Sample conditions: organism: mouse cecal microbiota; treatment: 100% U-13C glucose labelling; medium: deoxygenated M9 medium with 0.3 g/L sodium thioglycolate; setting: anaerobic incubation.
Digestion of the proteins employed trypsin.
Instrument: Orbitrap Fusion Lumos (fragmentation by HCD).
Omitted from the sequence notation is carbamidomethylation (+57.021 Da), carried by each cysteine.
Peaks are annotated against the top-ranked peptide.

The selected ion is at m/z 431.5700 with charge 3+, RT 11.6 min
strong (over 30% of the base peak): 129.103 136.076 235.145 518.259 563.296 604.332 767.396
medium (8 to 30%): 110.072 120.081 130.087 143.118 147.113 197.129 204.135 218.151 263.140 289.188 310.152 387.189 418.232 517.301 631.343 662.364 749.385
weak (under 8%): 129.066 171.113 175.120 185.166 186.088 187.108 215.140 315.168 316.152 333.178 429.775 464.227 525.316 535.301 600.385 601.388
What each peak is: y1 at 147.113; y2 at 204.135; y3 at 333.178; y5 at 518.259; y6 at 631.343; b3 at 310.152; b5 at 464.227; b6 at 563.296; b7 at 662.364; y1-H2O at 129.103; y1-NH3 at 130.087; y2-NH3 at 187.108; y3-H2O at 315.168; y3-NH3 at 316.152; a6 at 535.301; immonium H at 110.072
Interpretation: TAHPGVVIGQEGK
Confidence: 99%
Modifications: none | Explained intensity: 35% | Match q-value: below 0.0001